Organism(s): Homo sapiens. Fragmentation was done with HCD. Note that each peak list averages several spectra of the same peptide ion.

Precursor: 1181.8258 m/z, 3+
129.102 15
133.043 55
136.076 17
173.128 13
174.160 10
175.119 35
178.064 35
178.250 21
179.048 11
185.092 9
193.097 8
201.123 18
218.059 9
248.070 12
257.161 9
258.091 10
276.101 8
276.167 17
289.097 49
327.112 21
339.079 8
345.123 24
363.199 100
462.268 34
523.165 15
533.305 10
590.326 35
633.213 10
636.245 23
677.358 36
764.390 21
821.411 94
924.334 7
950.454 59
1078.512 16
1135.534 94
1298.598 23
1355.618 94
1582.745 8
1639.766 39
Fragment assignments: 133.043 a1 | 136.076 Y immonium | 175.119 y1 | 185.092 internal PS | 218.059 internal C[Carbamidomethyl]G | 248.070 internal SC[Carbamidomethyl] | 276.167 y2 | 289.097 b2 | 327.112 internal PSC[Carbamidomethyl]-H2O | 345.123 internal PSC[Carbamidomethyl] | 363.199 y3 | 462.268 y4 | 533.305 y5 | 590.326 y6 | 633.213 b5 | 636.245 internal PSC[Carbamidomethyl]YQ | 677.358 y7 | 764.390 y8 | 821.411 y9 | 924.334 b7 | 950.454 y10 | 1078.512 y11 | 1135.534 y12 | 1298.598 y13 | 1355.618 y14 | 1582.745 y17 | 1639.766 y18
Best candidate: C[Carbamidomethyl]QPSC[Carbamidomethyl]YQTSSC[Carbamidomethyl]GTGC[Carbamidomethyl]GIGGGIGYGQEGSSGAVSTR (99%)
Modifications: carbamidomethylation on C1, carbamidomethylation on C5, carbamidomethylation on C11 and carbamidomethylation on C15 | Molecular formula: C139H219N45O56S4 | Explained intensity: 84% | From protein: Keratin-associated protein 1-1 (KRTAP1-1, Q07627) | Order not shown by the fragments: C1-Q2, P3-C5, Y6-Q7, T8-I17, G19-I21